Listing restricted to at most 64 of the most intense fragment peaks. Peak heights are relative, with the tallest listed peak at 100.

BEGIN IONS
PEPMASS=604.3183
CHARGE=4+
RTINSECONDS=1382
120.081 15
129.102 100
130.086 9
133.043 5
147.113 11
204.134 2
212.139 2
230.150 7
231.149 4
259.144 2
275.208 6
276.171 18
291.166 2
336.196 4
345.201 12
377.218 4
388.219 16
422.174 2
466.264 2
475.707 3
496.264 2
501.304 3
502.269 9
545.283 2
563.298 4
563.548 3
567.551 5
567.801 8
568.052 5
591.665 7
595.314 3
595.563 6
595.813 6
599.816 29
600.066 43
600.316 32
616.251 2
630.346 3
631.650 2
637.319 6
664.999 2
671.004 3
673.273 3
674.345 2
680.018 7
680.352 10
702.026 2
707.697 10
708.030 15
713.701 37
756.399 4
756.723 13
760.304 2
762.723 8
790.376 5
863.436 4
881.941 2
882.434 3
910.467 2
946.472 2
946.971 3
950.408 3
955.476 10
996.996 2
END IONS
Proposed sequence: FKTKFEEC(+57.02)RKEIEEREKK
Confidence in the match: firm
Other candidates: nothing close
Theoretical neutral mass: 2413.2424 Da
Mass error: +0.7 ppm
From protein: Ran-specific GTPase-activating protein (RANBP1, P43487)
Protein positions: 151-168
Order taken from the database: C8-E11, I12-E13, E14-R15
Assigned peaks: y1 (147.113), y2 (275.208), y5++ (345.201), y7++ (466.264), y11+++ (502.269), y12+++ (545.283), y13++ (881.941), y14++ (955.476), y14+++ (637.319), y15+++ (680.018), y16+++ (713.701), y17+++ (756.399), y17++++ (567.551), b2 (276.171), b3 (377.218), b7 (910.467), b13++ (863.436), b15+++ (671.004), b17+++ (756.723), y1-H2O (129.102), y1-NH3 (130.086), y5-H2O++ (336.196), y14-H2O++ (946.472), y14-NH3++ (946.971), b2-NH3 (259.144), b15-H2O++ (996.996), precursor-H2O++++ (599.816), precursor-NH3++++ (600.066), internal KT-H2O (212.139), internal KT (230.150), immonium F (120.081), immonium C(cam) (133.043), y17++++ isotope (567.801), y17++++ 2nd isotope (568.052), precursor-NH3++++ isotope (600.316), y15+++ isotope (680.352)

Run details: The sample was obtained from Homo sapiens. Experimental condition: strain: K562; material: cytoplasmic fraction; extract: total protein; method: nanoLC-MS/MS Q Exactive Plus, data-dependent; fraction: unfractionated. Enzyme used for proteolysis: trypsin. MS2 fragmentation method: HCD.